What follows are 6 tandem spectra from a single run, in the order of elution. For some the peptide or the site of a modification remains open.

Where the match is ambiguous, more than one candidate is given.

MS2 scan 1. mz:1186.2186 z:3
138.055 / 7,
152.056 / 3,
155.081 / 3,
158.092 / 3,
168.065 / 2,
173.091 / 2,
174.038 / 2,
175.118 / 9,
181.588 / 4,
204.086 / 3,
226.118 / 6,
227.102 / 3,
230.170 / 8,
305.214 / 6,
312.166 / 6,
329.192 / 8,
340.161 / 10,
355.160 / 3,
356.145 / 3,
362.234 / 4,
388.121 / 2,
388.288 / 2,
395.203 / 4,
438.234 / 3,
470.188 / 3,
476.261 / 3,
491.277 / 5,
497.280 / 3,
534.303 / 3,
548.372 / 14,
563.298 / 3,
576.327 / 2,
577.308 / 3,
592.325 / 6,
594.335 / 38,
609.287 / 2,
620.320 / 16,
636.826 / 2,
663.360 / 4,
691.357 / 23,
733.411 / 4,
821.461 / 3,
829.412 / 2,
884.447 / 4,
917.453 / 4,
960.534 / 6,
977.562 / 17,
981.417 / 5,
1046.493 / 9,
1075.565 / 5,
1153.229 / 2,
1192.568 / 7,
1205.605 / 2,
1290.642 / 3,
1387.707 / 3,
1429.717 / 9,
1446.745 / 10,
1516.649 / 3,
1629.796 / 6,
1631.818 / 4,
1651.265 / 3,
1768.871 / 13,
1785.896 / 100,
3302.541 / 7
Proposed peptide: [TMTpro]-GEEAPEELS[Phospho]AGAEDPGANPQEDVQRPPAPGR picked at isotope +2
Estimated probability: 0.90
Monoisotopic mass: 3553.6283 Da; Order taken from the database: P5-E6, L8-D14, P15-G16, A17-N18, P19-D22, V23-R25, P27-A28, P29-G30
Annotation:
138.055 / 7 (?),
152.056 / 3 (?),
155.081 / 3 (int PG),
158.092 / 3 (y1-NH3),
168.065 / 2 (?),
173.091 / 2 (?),
174.038 / 2 (?),
175.118 / 9 (y1),
181.588 / 4 (?),
204.086 / 3 (?),
226.118 / 6 (int PQ),
227.102 / 3 (int PE),
230.170 / 8 (?),
305.214 / 6 (cleaved tag),
312.166 / 6 (y3-NH3),
329.192 / 8 (y3),
340.161 / 10 (int NPQ),
355.160 / 3 (int PQE),
356.145 / 3 (int PEE),
362.234 / 4 (b1),
388.121 / 2 (?),
388.288 / 2 (?),
395.203 / 4 (?),
438.234 / 3 (?),
470.188 / 3 (int PQED),
476.261 / 3 (?),
491.277 / 5 (b2),
497.280 / 3 (y5),
534.303 / 3 (?),
548.372 / 14 (?),
563.298 / 3 (?),
576.327 / 2 (?),
577.308 / 3 (y6-NH3),
592.325 / 6 (a3),
594.335 / 38 (y6),
609.287 / 2 (?),
620.320 / 16 (b3),
636.826 / 2 (?),
663.360 / 4 (a4),
691.357 / 23 (b4),
733.411 / 4 (y7-NH3),
821.461 / 3 (?),
829.412 / 2 (?),
884.447 / 4 (y17-H2O++),
917.453 / 4 (b6),
960.534 / 6 (y9-NH3),
977.562 / 17 (y9),
981.417 / 5 (?),
1046.493 / 9 (b7),
1075.565 / 5 (y10-NH3),
1153.229 / 2 (?),
1192.568 / 7 (?),
1205.605 / 2 (?),
1290.642 / 3 (?),
1387.707 / 3 (?),
1429.717 / 9 (y13-NH3),
1446.745 / 10 (y13),
1516.649 / 3 (?),
1629.796 / 6 (?),
1631.818 / 4 (y15),
1651.265 / 3 (?),
1768.871 / 13 (y17-NH3),
1785.896 / 100 (y17),
3302.541 / 7 (?)

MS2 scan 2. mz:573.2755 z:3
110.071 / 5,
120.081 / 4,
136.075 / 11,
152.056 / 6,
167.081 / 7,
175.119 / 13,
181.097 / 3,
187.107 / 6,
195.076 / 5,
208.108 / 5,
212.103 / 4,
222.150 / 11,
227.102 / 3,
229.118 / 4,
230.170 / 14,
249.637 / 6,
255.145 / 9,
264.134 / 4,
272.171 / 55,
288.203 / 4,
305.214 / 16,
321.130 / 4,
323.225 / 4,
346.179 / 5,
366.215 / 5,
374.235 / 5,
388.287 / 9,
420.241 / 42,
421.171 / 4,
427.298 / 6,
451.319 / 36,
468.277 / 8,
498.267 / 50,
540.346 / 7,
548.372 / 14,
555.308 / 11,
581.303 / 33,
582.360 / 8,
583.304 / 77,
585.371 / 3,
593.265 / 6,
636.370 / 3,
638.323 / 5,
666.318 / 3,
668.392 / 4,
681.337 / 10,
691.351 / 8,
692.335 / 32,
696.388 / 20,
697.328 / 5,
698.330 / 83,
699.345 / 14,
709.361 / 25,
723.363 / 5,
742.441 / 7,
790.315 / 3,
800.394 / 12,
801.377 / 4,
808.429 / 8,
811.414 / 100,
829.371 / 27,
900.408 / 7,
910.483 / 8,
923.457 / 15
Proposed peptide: [TMTpro]-DYLDVQT[Phospho]PEPR picked at isotope +1
Estimated probability: 0.99
Monoisotopic mass: 1715.8092 Da; Order taken from the database: Q6-T7, P8-E9
Annotation:
110.071 / 5 (?),
120.081 / 4 (?),
136.075 / 11 (imm(Y)),
152.056 / 6 (?),
167.081 / 7 (?),
175.119 / 13 (y1),
181.097 / 3 (?),
187.107 / 6 (?),
195.076 / 5 (?),
208.108 / 5 (?),
212.103 / 4 (?),
222.150 / 11 (?),
227.102 / 3 (int PE),
229.118 / 4 (int LD),
230.170 / 14 (?),
249.637 / 6 (y4++),
255.145 / 9 (y2-NH3),
264.134 / 4 (?),
272.171 / 55 (y2),
288.203 / 4 (?),
305.214 / 16 (cleaved tag),
321.130 / 4 (?),
323.225 / 4 (?),
346.179 / 5 (?),
366.215 / 5 (?),
374.235 / 5 (?),
388.287 / 9 (?),
420.241 / 42 (b1),
421.171 / 4 (?),
427.298 / 6 (?),
451.319 / 36 (?),
468.277 / 8 (?),
498.267 / 50 (y4),
540.346 / 7 (?),
548.372 / 14 (?),
555.308 / 11 (a2),
581.303 / 33 (y5-H3PO4),
582.360 / 8 (?),
583.304 / 77 (b2),
585.371 / 3 (?),
593.265 / 6 (?),
636.370 / 3 (?),
638.323 / 5 (?),
666.318 / 3 (?),
668.392 / 4 (a3),
681.337 / 10 (?),
691.351 / 8 (?),
692.335 / 32 (?),
696.388 / 20 (b3),
697.328 / 5 (?),
698.330 / 83 (?),
699.345 / 14 (?),
709.361 / 25 (y6-H3PO4),
723.363 / 5 (?),
742.441 / 7 (?),
790.315 / 3 (y6-NH3),
800.394 / 12 (?),
801.377 / 4 (?),
808.429 / 8 (y7-H3PO4),
811.414 / 100 (b4),
829.371 / 27 (?),
900.408 / 7 (?),
910.483 / 8 (b5),
923.457 / 15 (y8-H3PO4)

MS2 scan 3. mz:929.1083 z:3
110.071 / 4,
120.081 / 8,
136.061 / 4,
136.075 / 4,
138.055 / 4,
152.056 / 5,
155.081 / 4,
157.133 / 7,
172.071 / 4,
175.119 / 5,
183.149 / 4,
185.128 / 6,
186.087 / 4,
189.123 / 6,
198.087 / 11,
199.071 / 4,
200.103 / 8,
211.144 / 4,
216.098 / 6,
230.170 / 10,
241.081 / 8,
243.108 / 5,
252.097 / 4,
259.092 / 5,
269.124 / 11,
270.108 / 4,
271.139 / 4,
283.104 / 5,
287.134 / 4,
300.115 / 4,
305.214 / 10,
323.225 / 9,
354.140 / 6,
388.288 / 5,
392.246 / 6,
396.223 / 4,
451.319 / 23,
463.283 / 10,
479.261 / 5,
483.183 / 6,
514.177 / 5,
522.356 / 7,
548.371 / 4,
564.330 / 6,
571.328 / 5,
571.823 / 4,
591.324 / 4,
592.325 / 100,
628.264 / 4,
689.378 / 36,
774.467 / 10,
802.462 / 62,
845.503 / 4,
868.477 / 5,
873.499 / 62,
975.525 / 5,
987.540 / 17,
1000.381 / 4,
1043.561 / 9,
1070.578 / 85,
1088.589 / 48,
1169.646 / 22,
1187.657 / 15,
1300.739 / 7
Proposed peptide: [TMTpro]-SAEPLANTVLAS[Phospho]ETEEEGNAQALG
Estimated probability: 0.60
Could also be: [TMTpro]-SAEPLANTVLASET[Phospho]EEEGNAQALG (confidence 0.30)
Localization is not certain.
Annotation, taking the likeliest candidate:
110.071 / 4 (?),
120.081 / 8 (?),
136.061 / 4 (?),
136.075 / 4 (?),
138.055 / 4 (?),
152.056 / 5 (?),
155.081 / 4 (?),
157.133 / 7 (int LA-CO),
172.071 / 4 (int GN),
175.119 / 5 (?),
183.149 / 4 (int PL-CO),
185.128 / 6 (int LA),
186.087 / 4 (int AN),
189.123 / 6 (y2),
198.087 / 11 (int NT-H2O),
199.071 / 4 (?),
200.103 / 8 (int AQ),
211.144 / 4 (int PL),
216.098 / 6 (int NT),
230.170 / 10 (?),
241.081 / 8 (int EE-H2O),
243.108 / 5 (int GNA),
252.097 / 4 (?),
259.092 / 5 (int EE),
269.124 / 11 (int ANT-H2O),
270.108 / 4 (?),
271.139 / 4 (int AQA),
283.104 / 5 (?),
287.134 / 4 (int ANT),
300.115 / 4 (?),
305.214 / 10 (cleaved tag),
323.225 / 9 (?),
354.140 / 6 (?),
388.288 / 5 (?),
392.246 / 6 (b1),
396.223 / 4 (int PLAN),
451.319 / 23 (?),
463.283 / 10 (b2),
479.261 / 5 (?),
483.183 / 6 (?),
514.177 / 5 (?),
522.356 / 7 (?),
548.371 / 4 (?),
564.330 / 6 (a3),
571.328 / 5 (?),
571.823 / 4 (?),
591.324 / 4 (?),
592.325 / 100 (b3),
628.264 / 4 (?),
689.378 / 36 (b4),
774.467 / 10 (a5),
802.462 / 62 (b5),
845.503 / 4 (a6),
868.477 / 5 (?),
873.499 / 62 (b6),
975.525 / 5 (?),
987.540 / 17 (b7),
1000.381 / 4 (?),
1043.561 / 9 (?),
1070.578 / 85 (b8-H2O),
1088.589 / 48 (b8),
1169.646 / 22 (b9-H2O),
1187.657 / 15 (b9),
1300.739 / 7 (b10)

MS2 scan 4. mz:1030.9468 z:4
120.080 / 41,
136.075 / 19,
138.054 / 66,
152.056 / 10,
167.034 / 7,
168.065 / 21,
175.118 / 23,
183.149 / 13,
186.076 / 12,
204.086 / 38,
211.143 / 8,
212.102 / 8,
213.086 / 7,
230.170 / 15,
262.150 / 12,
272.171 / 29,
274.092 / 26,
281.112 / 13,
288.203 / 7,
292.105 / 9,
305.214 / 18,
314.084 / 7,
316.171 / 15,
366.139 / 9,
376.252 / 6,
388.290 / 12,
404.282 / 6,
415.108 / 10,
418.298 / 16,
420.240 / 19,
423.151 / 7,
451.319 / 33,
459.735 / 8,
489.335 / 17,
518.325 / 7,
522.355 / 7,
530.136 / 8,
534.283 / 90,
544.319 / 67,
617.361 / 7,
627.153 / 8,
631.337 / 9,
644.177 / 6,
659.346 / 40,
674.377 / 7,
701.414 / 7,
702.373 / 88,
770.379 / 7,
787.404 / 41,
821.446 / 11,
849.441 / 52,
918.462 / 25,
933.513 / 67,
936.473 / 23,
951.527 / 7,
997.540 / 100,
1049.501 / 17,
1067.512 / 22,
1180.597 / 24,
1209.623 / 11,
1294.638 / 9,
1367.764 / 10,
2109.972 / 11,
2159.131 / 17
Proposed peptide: [TMTpro]-DNPAFSMLNDS[Phospho]DDDVIYGSDYEEM[Oxidation]PLQN[Deamidated]GQAIR
Estimated probability: 0.90
Monoisotopic mass: 4119.7563 Da; Order taken from the database: D10-M24, P25-L26, G29-A31
Annotation:
120.080 / 41 (imm(F)),
136.075 / 19 (imm(Y)),
138.054 / 66 (?),
152.056 / 10 (?),
167.034 / 7 (?),
168.065 / 21 (?),
175.118 / 23 (y1),
183.149 / 13 (int PL-CO),
186.076 / 12 (?),
204.086 / 38 (?),
211.143 / 8 (int PL),
212.102 / 8 (int NP),
213.086 / 7 (?),
230.170 / 15 (?),
262.150 / 12 (?),
272.171 / 29 (?),
274.092 / 26 (?),
281.112 / 13 (?),
288.203 / 7 (y2),
292.105 / 9 (?),
305.214 / 18 (cleaved tag),
314.084 / 7 (?),
316.171 / 15 (?),
366.139 / 9 (?),
376.252 / 6 (?),
388.290 / 12 (?),
404.282 / 6 (?),
415.108 / 10 (?),
418.298 / 16 (?),
420.240 / 19 (b1),
423.151 / 7 (int YGSD),
451.319 / 33 (?),
459.735 / 8 (?),
489.335 / 17 (?),
518.325 / 7 (?),
522.355 / 7 (?),
530.136 / 8 (?),
534.283 / 90 (b2),
544.319 / 67 (y5),
617.361 / 7 (?),
627.153 / 8 (?),
631.337 / 9 (b3),
644.177 / 6 (?),
659.346 / 40 (y6),
674.377 / 7 (a4),
701.414 / 7 (?),
702.373 / 88 (b4),
770.379 / 7 (y7-NH3),
787.404 / 41 (y7),
821.446 / 11 (a5),
849.441 / 52 (b5),
918.462 / 25 (b6-H2O),
933.513 / 67 (?),
936.473 / 23 (b6),
951.527 / 7 (?),
997.540 / 100 (y9),
1049.501 / 17 (b7-H2O),
1067.512 / 22 (b7),
1180.597 / 24 (b8),
1209.623 / 11 (y11-CH4SO),
1294.638 / 9 (b9),
1367.764 / 10 (?),
2109.972 / 11 (?),
2159.131 / 17 (?)

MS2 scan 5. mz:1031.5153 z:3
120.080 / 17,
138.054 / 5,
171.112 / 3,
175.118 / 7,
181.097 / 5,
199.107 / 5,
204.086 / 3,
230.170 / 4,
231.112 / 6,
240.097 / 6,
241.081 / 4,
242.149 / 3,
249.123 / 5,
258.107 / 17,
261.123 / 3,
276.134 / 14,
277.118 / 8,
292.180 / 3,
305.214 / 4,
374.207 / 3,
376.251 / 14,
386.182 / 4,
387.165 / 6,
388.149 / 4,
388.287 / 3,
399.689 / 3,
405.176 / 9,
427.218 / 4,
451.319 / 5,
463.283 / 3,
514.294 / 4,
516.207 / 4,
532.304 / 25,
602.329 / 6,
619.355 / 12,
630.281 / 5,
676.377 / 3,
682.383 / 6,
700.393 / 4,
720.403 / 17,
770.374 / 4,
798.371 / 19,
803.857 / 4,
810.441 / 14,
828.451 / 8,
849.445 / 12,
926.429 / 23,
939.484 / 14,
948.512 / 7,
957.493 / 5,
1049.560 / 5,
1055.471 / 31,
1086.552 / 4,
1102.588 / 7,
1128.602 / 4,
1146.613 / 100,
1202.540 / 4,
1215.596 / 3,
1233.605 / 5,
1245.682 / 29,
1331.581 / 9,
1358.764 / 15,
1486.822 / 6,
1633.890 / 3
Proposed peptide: [TMTpro]-ASSPC[Trioxidation]QEFEQFQIVPTVETPYLAR
Estimated probability: 0.90
Monoisotopic mass: 3091.5133 Da; Order taken from the database: S3-E7, P20-A23
Annotation:
120.080 / 17 (imm(F)),
138.054 / 5 (?),
171.112 / 3 (int PT-CO),
175.118 / 7 (y1),
181.097 / 5 (int PT-H2O),
199.107 / 5 (int PT),
204.086 / 3 (?),
230.170 / 4 (?),
231.112 / 6 (?),
240.097 / 6 (int QE-H2O),
241.081 / 4 (?),
242.149 / 3 (int QI),
249.123 / 5 (int EF-CO),
258.107 / 17 (int QE),
261.123 / 3 (int PY),
276.134 / 14 (int QF),
277.118 / 8 (int EF),
292.180 / 3 (?),
305.214 / 4 (cleaved tag),
374.207 / 3 (int PYL),
376.251 / 14 (b1),
386.182 / 4 (?),
387.165 / 6 (int QEF-H2O),
388.149 / 4 (?),
388.287 / 3 (?),
399.689 / 3 (?),
405.176 / 9 (int QEF),
427.218 / 4 (int PTVE),
451.319 / 5 (?),
463.283 / 3 (b2),
514.294 / 4 (?),
516.207 / 4 (?),
532.304 / 25 (b3-H2O),
602.329 / 6 (y5-NH3),
619.355 / 12 (y5),
630.281 / 5 (?),
676.377 / 3 (?),
682.383 / 6 (?),
700.393 / 4 (?),
720.403 / 17 (y6),
770.374 / 4 (?),
798.371 / 19 (?),
803.857 / 4 (?),
810.441 / 14 (?),
828.451 / 8 (?),
849.445 / 12 (y7),
926.429 / 23 (?),
939.484 / 14 (?),
948.512 / 7 (y8),
957.493 / 5 (?),
1049.560 / 5 (y9),
1055.471 / 31 (b7),
1086.552 / 4 (?),
1102.588 / 7 (?),
1128.602 / 4 (y10-H2O),
1146.613 / 100 (y10),
1202.540 / 4 (b8),
1215.596 / 3 (?),
1233.605 / 5 (?),
1245.682 / 29 (y11),
1331.581 / 9 (b9),
1358.764 / 15 (y12),
1486.822 / 6 (y13),
1633.890 / 3 (y14)

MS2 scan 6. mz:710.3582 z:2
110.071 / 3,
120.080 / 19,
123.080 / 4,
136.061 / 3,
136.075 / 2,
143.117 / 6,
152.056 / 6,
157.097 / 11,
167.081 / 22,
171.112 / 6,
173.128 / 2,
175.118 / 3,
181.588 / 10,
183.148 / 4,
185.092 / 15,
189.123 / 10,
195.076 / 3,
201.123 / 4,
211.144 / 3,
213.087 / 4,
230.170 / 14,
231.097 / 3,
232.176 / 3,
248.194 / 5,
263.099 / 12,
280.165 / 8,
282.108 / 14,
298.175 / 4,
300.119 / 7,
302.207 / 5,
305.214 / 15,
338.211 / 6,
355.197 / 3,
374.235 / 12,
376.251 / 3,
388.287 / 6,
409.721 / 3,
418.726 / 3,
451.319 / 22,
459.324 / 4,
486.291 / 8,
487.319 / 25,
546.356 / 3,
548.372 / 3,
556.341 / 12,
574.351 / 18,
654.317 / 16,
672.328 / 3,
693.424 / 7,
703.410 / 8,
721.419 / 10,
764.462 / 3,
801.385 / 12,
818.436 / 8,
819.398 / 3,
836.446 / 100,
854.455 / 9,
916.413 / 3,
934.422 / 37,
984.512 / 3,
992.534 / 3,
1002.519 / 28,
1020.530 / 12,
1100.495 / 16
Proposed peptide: [TMTpro]-S[Phospho]LSFDPSLGL
Estimated probability: 0.99
Monoisotopic mass: 1418.7019 Da; Specificity: one end was not made by the enzyme; Order taken from the database: S1-S3, P6-S7, G9-L10
Annotation:
110.071 / 3 (?),
120.080 / 19 (imm(F)),
123.080 / 4 (?),
136.061 / 3 (?),
136.075 / 2 (?),
143.117 / 6 (?),
152.056 / 6 (?),
157.097 / 11 (int PS-CO),
167.081 / 22 (int PS-H2O),
171.112 / 6 (y2-H2O),
173.128 / 2 (int LS-CO),
175.118 / 3 (?),
181.588 / 10 (?),
183.148 / 4 (?),
185.092 / 15 (int PS),
189.123 / 10 (y2),
195.076 / 3 (?),
201.123 / 4 (int LS),
211.144 / 3 (?),
213.087 / 4 (int DP),
230.170 / 14 (?),
231.097 / 3 (?),
232.176 / 3 (?),
248.194 / 5 (?),
263.099 / 12 (?),
280.165 / 8 (int PSL-H2O),
282.108 / 14 (int DPS-H2O),
298.175 / 4 (int PSL),
300.119 / 7 (int DPS),
302.207 / 5 (y3),
305.214 / 15 (cleaved tag),
338.211 / 6 (?),
355.197 / 3 (int PSLG),
374.235 / 12 (?),
376.251 / 3 (?),
388.287 / 6 (?),
409.721 / 3 (?),
418.726 / 3 (?),
451.319 / 22 (?),
459.324 / 4 (?),
486.291 / 8 (y5),
487.319 / 25 (b2-H3PO4),
546.356 / 3 (?),
548.372 / 3 (?),
556.341 / 12 (?),
574.351 / 18 (b3-H3PO4),
654.317 / 16 (b3-H2O),
672.328 / 3 (b3),
693.424 / 7 (?),
703.410 / 8 (?),
721.419 / 10 (b4-H3PO4),
764.462 / 3 (?),
801.385 / 12 (b4-H2O),
818.436 / 8 (?),
819.398 / 3 (b4),
836.446 / 100 (b5-H3PO4),
854.455 / 9 (?),
916.413 / 3 (b5-H2O),
934.422 / 37 (b5),
984.512 / 3 (?),
992.534 / 3 (?),
1002.519 / 28 (?),
1020.530 / 12 (b7-H3PO4),
1100.495 / 16 (b7-H2O)

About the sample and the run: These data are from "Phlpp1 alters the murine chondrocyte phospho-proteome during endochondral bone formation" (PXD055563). Sampled organism(s): Mus musculus. The study asks whether the phosphatases Phlpp1 and Phlpp2 regulate endochondral ossification and how their loss changes chondrocyte signaling. Chondrocytes from wild type, Phlpp1-/-, Phlpp2-/- and Phlpp1/2 double knockout mice were profiled by TMTpro-multiplexed total and phospho-proteomics, alongside transcriptomics. Recorded for this sample: material: chondrocytes; extract: phosphopeptide enriched (Fe-NTA); fraction: 08. Enzymatic digestion was performed using trypsin. The instrument used was Orbitrap Fusion Lumos.